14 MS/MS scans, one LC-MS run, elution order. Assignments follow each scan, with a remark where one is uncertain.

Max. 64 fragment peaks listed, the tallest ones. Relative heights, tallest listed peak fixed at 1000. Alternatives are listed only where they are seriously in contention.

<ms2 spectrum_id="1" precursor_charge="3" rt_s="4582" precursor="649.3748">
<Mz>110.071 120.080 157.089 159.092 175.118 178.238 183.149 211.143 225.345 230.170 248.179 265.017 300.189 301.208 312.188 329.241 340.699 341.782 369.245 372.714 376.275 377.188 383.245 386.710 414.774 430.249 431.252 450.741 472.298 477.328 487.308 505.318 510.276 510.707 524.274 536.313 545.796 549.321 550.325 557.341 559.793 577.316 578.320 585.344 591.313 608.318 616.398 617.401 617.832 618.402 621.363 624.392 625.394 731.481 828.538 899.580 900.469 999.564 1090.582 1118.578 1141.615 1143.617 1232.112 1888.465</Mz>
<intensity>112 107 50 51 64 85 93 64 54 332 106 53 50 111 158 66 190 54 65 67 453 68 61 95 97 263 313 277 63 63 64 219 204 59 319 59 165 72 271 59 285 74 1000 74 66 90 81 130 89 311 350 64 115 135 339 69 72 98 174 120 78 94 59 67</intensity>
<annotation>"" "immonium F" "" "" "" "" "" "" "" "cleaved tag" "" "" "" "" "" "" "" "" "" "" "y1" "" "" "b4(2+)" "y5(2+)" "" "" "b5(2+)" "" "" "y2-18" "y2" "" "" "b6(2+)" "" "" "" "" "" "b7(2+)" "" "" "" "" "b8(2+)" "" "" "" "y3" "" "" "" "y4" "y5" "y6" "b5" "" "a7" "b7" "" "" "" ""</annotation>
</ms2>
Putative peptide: (+229.16)-RQ(+0.98)QEQFAPILEK(+229.16)
Match confidence: 0.55
Close rivals: (+229.16)-RQQ(+0.98)EQFAPILEK(+229.16) (prob. 0.30)
The peaks do not settle the modification site.

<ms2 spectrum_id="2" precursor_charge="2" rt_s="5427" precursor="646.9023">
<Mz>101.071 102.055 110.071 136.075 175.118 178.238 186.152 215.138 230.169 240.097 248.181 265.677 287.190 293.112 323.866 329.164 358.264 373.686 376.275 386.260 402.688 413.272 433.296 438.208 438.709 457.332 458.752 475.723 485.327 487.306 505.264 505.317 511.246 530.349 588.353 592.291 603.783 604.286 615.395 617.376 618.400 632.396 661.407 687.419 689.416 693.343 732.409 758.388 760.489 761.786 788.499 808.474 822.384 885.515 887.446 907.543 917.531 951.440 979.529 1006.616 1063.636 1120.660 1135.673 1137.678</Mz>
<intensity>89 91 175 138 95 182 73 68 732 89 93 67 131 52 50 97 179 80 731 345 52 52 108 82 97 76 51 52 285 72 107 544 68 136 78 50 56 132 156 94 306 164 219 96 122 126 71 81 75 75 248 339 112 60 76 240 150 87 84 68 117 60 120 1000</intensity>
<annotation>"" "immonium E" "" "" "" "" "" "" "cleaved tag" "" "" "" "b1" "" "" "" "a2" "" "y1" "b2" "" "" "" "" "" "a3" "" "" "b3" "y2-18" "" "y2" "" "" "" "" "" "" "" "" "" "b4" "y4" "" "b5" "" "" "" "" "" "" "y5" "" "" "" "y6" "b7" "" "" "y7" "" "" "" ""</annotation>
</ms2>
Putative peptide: (+229.16)-GVVFGVEK(+229.16)
Match confidence: 0.99
Close rivals: none
Formula: C55[13C]8H103N11[15N]2O15
Share of listed intensity explained: 45%
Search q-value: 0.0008

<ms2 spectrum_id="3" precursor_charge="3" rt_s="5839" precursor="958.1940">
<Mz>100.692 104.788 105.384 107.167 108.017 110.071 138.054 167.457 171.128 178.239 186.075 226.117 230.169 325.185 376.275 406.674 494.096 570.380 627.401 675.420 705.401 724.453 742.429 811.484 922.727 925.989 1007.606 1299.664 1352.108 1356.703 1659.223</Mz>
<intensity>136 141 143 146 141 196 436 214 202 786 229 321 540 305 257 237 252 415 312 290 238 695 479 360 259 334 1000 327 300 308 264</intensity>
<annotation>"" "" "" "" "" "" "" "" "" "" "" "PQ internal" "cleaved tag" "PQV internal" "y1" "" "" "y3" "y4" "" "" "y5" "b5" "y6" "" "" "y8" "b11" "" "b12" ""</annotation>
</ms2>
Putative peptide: (+229.16)-NLSPTPASSSQGPSPQVPVSPGPPK(+229.16) as its M+1 isotope
Match confidence: 0.90
Close rivals: none
Formula: C121[13C]8H209N31[15N]2O40
Share of listed intensity explained: 52%
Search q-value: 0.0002

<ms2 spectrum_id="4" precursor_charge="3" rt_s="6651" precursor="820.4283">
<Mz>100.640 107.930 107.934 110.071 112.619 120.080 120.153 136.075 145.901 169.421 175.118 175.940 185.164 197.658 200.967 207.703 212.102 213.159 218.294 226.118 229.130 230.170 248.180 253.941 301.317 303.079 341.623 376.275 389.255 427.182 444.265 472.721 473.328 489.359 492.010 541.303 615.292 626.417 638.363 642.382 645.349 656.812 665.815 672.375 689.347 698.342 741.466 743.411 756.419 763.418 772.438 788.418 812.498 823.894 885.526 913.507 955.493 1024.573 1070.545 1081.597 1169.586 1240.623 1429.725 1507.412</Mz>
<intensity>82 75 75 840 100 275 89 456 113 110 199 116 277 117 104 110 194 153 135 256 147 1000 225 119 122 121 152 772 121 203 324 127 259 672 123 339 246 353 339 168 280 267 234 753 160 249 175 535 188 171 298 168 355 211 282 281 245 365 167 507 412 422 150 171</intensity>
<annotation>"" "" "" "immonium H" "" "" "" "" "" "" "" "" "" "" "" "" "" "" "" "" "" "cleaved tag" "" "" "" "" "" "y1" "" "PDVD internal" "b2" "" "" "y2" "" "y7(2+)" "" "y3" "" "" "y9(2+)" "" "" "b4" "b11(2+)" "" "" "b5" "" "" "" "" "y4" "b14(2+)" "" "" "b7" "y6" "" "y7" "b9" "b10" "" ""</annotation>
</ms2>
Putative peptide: (+229.16)-VDIDAPDVDAHGPDWHLK(+229.16) as its M+1 isotope
Match confidence: 0.99
Close rivals: none
Formula: C105[13C]8H170N26[15N]2O33
Share of listed intensity explained: 52%
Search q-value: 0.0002

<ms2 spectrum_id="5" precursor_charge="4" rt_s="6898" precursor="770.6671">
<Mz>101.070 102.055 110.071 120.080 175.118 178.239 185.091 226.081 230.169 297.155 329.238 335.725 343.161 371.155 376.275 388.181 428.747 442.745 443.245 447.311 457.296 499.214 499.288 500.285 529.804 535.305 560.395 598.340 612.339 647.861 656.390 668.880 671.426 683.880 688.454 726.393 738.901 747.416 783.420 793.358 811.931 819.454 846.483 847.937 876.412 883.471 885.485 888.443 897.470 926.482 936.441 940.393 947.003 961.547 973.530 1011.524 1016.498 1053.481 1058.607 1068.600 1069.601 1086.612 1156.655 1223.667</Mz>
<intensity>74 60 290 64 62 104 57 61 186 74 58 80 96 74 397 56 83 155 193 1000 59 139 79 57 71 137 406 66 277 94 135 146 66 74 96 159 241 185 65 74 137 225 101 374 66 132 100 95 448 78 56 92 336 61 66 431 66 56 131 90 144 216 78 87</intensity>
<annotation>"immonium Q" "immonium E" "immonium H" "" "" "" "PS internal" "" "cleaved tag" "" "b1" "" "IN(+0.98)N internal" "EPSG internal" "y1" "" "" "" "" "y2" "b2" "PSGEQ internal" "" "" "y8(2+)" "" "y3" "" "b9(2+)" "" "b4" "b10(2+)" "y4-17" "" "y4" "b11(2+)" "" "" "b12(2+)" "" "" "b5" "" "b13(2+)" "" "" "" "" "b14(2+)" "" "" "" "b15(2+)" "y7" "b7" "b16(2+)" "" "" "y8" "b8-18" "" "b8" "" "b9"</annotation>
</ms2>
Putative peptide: (+229.16)-VQAQYPGIHIN(+0.98)NEVVEPSGEQIAK(+229.16)
Match confidence: 0.90
Close rivals: (+229.16)-VQAQYPGIHINN(+0.98)EVVEPSGEQIAK(+229.16) (prob. 0.10)
The peaks do not settle the modification site.
Formula: C131[13C]8H221N33[15N]2O43
Share of listed intensity explained: 67%
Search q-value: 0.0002

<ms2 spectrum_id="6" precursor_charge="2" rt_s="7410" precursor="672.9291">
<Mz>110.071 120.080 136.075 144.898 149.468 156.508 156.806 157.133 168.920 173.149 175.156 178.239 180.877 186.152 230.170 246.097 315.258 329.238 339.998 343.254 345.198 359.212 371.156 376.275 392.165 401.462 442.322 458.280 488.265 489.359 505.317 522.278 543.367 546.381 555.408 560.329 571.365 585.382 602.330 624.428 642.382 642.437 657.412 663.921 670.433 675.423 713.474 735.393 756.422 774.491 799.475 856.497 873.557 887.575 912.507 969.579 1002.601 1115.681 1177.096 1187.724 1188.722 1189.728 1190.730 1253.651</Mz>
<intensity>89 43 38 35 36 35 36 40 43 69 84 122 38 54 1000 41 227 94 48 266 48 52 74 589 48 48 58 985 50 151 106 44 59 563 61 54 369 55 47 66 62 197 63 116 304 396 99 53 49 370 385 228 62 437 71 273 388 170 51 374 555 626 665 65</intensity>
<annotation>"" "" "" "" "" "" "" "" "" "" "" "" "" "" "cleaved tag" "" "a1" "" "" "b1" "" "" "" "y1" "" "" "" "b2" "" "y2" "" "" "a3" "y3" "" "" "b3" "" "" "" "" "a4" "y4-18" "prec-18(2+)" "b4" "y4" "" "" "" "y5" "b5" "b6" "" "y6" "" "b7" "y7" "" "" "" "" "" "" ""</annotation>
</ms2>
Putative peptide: (+229.16)-IDIVEGIK(+229.16)
Match confidence: 0.99
Close rivals: none
Formula: C56[13C]8H111N11[15N]2O17
Share of listed intensity explained: 61%
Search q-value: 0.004

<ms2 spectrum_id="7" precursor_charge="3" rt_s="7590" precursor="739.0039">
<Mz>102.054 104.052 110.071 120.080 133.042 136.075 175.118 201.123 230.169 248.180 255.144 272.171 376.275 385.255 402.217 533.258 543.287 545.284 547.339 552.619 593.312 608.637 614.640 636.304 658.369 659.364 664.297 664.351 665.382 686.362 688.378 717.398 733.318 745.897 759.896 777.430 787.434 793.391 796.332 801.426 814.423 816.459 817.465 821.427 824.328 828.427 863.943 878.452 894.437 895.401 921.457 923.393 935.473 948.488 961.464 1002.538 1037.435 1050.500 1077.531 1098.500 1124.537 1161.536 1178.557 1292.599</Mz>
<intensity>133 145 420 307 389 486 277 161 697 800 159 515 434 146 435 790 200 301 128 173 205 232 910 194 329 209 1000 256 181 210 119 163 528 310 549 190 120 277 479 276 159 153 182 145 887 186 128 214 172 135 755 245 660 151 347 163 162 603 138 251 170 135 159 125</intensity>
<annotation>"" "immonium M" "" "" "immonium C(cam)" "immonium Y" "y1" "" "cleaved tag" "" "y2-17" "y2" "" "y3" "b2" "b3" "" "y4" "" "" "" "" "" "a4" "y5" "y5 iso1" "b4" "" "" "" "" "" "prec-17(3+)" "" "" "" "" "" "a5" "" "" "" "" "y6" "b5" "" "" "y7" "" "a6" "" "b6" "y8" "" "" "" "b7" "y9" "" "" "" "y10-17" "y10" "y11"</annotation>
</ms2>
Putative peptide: (+229.16)-GDMMC(+57.02)VNQN(+0.98)GGYLC(+57.02)IPR
Match confidence: 0.90
Close rivals: none
Formula: C88[13C]4H148N25[15N]O29S4
Share of listed intensity explained: 52%

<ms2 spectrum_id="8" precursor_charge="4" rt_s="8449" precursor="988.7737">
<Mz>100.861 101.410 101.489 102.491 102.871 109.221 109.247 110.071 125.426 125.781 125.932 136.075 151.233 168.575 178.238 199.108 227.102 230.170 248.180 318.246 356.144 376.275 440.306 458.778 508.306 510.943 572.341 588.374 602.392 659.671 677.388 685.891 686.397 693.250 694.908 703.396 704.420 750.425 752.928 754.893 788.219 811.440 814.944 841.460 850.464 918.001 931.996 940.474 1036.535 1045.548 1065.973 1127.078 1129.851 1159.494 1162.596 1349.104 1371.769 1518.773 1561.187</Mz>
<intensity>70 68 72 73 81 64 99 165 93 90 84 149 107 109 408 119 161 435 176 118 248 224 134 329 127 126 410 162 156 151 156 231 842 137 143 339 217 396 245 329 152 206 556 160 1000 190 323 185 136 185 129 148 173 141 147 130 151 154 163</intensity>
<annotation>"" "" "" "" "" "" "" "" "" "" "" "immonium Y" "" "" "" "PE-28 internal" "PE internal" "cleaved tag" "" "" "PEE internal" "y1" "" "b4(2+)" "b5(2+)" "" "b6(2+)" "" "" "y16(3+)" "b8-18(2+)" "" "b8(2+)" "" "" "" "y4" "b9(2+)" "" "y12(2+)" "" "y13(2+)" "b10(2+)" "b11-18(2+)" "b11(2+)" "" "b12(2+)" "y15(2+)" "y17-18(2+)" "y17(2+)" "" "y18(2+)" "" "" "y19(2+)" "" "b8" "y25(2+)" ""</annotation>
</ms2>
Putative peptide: (+229.16)-K(+229.16)DVDVQIDQEAYLPEEIAGGVEIYN(+0.98)GDRK(+229.16)
Match confidence: 0.80
Close rivals: none

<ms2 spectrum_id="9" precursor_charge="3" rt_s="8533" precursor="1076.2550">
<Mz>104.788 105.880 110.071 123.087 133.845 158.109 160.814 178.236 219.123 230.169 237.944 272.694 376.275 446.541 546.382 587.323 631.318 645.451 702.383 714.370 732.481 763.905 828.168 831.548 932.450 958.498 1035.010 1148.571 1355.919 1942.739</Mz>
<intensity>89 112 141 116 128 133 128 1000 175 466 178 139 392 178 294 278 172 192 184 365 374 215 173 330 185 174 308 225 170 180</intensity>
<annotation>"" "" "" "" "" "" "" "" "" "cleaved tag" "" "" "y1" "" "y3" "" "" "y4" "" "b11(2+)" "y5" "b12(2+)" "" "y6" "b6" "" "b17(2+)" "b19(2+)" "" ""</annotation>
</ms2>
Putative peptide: (+229.16)-SDTQRDPTPLSVLC(+57.02)GPDVQVVSVGIK(+229.16) as its M+1 isotope
Match confidence: 0.90
Close rivals: none
Formula: C134[13C]8H239N35[15N]2O45S
Share of listed intensity explained: 46%
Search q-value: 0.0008

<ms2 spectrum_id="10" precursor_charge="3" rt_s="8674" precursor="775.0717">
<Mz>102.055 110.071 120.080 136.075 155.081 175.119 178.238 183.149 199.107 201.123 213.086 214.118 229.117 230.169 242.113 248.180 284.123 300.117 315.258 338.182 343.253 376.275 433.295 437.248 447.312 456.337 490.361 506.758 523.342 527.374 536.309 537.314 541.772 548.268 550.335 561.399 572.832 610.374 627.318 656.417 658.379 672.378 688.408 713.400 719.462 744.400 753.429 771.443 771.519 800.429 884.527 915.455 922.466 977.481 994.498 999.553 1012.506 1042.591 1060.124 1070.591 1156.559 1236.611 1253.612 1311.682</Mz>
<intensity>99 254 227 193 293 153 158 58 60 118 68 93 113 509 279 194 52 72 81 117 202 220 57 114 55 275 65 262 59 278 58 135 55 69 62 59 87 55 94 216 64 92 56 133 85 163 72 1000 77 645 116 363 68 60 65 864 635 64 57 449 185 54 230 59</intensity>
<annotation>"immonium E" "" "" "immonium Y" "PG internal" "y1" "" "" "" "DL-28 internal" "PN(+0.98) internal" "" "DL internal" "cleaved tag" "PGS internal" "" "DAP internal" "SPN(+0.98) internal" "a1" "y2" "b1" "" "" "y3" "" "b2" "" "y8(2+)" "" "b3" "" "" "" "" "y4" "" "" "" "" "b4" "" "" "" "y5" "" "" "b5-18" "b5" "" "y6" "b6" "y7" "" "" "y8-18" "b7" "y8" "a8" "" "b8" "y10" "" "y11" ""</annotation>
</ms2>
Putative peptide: (+229.16)-LLAEDLDAPGSPN(+0.98)SYIVYR
Match confidence: 0.90
Close rivals: none
Formula: C102[13C]4H164N23[15N]O34
Share of listed intensity explained: 74%

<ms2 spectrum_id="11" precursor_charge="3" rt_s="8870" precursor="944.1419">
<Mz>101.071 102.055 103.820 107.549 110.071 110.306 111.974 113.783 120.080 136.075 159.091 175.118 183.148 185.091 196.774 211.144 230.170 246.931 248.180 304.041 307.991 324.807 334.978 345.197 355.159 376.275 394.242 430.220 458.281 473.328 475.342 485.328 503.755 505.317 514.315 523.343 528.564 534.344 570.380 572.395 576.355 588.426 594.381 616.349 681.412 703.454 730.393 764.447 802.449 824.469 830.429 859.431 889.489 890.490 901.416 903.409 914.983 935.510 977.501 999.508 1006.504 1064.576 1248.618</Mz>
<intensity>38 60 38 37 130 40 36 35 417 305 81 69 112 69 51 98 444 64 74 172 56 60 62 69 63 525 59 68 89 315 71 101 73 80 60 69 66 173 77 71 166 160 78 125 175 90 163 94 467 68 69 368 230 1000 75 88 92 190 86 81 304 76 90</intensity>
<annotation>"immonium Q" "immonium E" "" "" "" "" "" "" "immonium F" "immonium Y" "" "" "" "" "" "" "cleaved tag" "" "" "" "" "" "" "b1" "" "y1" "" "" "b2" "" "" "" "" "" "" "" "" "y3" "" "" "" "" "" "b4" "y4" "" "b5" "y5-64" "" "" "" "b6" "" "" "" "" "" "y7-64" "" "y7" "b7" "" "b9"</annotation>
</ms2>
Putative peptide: (+229.16)-DISANEFLEFGSYQGNM(+15.99)FGTK(+229.16) as its M+1 isotope
Match confidence: 0.90
Close rivals: none
Formula: C121[13C]8H191N27[15N]2O40S
Share of listed intensity explained: 42%
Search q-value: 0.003

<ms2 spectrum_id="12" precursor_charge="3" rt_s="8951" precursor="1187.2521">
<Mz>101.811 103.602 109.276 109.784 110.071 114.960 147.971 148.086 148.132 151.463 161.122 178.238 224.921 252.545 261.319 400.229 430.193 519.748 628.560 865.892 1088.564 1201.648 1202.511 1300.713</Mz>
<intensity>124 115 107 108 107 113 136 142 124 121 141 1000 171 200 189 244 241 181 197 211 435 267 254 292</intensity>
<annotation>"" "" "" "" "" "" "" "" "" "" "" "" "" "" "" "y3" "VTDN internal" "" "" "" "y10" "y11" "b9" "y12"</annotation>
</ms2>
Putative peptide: (+229.16)-STYSSC(+57.02)GTEVTDNVVSNEVVINLLSSSSPQR as its M+1 isotope
Match confidence: 0.60
Close rivals: none

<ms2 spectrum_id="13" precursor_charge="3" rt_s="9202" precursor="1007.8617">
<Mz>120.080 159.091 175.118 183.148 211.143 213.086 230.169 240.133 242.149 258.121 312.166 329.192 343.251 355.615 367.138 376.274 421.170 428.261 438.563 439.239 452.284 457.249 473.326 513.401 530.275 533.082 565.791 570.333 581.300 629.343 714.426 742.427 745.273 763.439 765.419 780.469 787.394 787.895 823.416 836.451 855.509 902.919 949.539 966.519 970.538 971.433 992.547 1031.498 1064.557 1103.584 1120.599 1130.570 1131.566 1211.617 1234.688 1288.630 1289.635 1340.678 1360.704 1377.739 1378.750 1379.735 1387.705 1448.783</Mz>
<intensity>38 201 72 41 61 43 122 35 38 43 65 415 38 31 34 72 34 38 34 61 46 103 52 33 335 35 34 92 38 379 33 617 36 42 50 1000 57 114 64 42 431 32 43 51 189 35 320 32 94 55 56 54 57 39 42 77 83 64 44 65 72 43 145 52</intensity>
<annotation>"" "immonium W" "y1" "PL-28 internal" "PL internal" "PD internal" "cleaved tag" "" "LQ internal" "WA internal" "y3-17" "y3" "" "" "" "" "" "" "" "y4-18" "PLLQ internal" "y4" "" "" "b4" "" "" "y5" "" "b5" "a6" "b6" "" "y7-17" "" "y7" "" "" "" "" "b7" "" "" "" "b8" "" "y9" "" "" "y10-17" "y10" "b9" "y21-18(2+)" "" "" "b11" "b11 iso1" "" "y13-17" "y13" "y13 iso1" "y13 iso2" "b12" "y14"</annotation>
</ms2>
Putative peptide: (+229.16)-GGADVIIN(+0.98)C(+57.02)TGVWAGSLQPDPLLQPGR
Match confidence: 0.40
Close rivals: none

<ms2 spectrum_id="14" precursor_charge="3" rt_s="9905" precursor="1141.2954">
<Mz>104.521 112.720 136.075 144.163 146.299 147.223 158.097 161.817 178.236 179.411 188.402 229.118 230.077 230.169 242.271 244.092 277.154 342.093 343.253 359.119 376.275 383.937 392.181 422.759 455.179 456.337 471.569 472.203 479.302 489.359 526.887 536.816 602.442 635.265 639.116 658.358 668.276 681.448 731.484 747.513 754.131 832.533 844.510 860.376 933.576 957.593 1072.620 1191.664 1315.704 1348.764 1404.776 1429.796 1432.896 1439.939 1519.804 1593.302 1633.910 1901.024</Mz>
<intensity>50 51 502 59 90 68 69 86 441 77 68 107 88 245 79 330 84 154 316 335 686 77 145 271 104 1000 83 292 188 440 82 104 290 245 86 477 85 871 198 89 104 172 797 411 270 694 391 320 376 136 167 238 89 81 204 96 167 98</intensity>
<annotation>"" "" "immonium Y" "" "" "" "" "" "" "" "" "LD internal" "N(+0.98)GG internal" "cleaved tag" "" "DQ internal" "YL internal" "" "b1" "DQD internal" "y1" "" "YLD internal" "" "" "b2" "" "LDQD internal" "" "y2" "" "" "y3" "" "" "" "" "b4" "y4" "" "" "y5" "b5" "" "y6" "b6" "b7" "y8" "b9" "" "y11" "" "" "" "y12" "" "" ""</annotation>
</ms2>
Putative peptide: (+229.16)-LLPQYLDQDLYVVIN(+0.98)GGVEETTELLK(+229.16)
Match confidence: 0.99
Close rivals: none
Formula: C151[13C]8H255N31[15N]2O49
Share of listed intensity explained: 67%

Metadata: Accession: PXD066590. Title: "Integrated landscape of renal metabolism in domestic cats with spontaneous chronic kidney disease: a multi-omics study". Taxonomy: Felis catus. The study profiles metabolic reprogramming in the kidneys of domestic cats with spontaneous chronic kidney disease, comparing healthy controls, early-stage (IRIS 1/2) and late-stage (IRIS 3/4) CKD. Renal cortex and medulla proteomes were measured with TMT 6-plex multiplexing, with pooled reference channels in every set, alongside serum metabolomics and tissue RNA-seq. Recorded for this sample: material: kidney cortex. Proteins were digested with trypsin. Acquisition was done on Orbitrap Fusion Lumos.